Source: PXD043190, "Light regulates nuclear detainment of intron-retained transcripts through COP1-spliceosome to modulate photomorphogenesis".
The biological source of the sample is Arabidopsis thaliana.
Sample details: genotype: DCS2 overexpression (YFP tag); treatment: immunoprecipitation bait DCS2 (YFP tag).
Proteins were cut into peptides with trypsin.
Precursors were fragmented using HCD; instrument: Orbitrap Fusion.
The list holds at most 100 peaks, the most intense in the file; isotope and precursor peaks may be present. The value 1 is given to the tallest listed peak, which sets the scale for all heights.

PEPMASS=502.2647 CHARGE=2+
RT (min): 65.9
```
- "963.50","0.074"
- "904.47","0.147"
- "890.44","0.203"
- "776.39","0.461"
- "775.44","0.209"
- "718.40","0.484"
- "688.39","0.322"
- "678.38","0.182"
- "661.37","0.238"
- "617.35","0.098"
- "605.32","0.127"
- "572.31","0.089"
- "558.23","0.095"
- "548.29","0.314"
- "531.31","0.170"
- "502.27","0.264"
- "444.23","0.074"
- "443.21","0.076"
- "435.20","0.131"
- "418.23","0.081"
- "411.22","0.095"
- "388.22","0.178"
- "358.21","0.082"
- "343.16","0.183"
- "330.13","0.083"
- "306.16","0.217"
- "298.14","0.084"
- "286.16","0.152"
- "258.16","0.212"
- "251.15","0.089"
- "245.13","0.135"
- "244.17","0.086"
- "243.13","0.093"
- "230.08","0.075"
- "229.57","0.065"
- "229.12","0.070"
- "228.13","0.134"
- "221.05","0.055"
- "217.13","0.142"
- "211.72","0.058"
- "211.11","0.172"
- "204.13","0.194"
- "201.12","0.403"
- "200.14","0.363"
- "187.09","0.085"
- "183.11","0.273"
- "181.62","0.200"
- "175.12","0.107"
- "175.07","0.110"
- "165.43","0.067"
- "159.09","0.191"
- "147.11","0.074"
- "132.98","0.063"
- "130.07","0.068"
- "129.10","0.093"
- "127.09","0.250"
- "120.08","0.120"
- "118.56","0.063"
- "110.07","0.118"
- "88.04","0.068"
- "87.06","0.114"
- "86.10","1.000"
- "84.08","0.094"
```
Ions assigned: y1 175.12, y2 306.16, y3 435.20, y4 548.29, y5 661.37, y6 776.39, y7 890.44, b2 228.13, b3 343.16, b2-NH3 211.11, a2 200.14, imm. L/I 86.10, imm. N 87.06, imm. D 88.04
Best hit: LNDILEMR
Posterior probability: 99%
Mods: none; Formula: C42H74N12O14S; Calculated mass: 1002.5168 Da; Precursor error: -2.0 ppm; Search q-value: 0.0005; Measured neutral mass: 1002.515 Da; Order not fixed by the main ion series: none